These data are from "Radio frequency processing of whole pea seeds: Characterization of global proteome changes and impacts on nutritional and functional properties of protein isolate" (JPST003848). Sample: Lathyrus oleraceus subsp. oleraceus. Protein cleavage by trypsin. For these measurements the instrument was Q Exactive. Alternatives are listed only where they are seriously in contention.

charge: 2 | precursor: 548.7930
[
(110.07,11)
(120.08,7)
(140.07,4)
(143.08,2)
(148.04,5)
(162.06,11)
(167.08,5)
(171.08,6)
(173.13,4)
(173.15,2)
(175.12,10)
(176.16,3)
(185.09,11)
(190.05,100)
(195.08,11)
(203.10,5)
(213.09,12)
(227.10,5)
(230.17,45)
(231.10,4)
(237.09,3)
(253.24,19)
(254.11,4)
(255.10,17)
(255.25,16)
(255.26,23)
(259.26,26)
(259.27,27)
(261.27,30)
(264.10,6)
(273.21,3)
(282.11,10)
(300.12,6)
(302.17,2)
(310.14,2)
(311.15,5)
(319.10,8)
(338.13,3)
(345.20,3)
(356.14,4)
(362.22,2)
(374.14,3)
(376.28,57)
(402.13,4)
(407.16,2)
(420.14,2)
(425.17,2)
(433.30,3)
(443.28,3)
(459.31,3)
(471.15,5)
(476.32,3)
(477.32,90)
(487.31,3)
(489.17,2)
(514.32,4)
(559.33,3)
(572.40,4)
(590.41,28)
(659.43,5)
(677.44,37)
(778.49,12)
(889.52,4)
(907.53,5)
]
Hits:
1. (+42.01)-M(+15.99)ETITSK(+229.16): 65%
2. (+42.01)-M(+15.99)ETISTK(+229.16): 30%
Observed mass: 1095.571 Da
Ion assignments (best match): 190.05 b1, 376.28 y1, 230.17 cleaved tag, 677.44 y4, 255.10 b2-64, 778.49 y5, 162.06 a1, 319.10 b2, 659.43 y4-18, 907.53 y6, 889.52 y6-18, 402.13 b3-18, 356.14 b3-64, 302.17 ITS internal, 420.14 b3